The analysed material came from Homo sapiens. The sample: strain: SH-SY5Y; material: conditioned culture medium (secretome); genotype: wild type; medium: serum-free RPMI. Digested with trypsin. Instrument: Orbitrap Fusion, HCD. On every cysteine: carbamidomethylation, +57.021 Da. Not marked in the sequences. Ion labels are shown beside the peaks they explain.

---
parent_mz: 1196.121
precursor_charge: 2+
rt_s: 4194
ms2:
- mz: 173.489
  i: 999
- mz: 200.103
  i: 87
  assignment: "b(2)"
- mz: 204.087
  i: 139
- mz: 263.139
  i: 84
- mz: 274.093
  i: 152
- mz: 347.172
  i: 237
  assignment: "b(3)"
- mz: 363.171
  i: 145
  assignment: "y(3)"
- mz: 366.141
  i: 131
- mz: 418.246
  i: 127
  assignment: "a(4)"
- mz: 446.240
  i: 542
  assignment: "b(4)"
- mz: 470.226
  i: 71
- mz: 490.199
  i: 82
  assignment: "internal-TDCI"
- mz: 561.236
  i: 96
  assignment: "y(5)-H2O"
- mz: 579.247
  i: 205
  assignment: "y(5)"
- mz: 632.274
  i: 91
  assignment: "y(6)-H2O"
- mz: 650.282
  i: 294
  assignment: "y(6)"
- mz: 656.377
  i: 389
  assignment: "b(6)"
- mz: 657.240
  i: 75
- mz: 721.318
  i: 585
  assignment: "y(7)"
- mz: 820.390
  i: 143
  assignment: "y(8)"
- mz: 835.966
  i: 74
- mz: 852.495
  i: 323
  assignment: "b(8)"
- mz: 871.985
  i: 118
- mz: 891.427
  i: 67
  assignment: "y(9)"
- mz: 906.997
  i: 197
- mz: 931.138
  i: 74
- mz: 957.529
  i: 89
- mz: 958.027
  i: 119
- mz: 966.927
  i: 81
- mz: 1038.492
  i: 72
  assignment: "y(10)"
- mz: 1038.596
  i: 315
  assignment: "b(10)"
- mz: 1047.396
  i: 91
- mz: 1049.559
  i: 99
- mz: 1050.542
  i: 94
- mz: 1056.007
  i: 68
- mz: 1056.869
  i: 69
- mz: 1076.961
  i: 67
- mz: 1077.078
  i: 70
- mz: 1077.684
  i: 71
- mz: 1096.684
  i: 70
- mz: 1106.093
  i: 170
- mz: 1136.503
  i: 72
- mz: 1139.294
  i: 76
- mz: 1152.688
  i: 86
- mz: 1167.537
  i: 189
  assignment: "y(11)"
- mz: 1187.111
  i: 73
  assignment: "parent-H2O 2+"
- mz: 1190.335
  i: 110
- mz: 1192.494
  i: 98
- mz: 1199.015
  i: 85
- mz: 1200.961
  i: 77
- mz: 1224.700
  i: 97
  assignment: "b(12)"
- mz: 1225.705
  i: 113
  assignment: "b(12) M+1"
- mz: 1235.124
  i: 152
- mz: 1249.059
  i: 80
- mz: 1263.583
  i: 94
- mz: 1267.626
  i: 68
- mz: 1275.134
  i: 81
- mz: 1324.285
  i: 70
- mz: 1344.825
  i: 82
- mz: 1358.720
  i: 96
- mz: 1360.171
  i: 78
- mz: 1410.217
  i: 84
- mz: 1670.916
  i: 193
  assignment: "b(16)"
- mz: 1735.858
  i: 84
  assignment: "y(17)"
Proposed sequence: AQFVPLPVSVSVEFAVAATDCIA (99%)
Molecular formula: C109H171N25O33S
Bonds covered: 14 of 22
Protein: Alpha-2-HS-glycoprotein (AHSG, P12763)
Species: Bos taurus
Observed mass: 2390.227 Da
Termini: one end was not made by the enzyme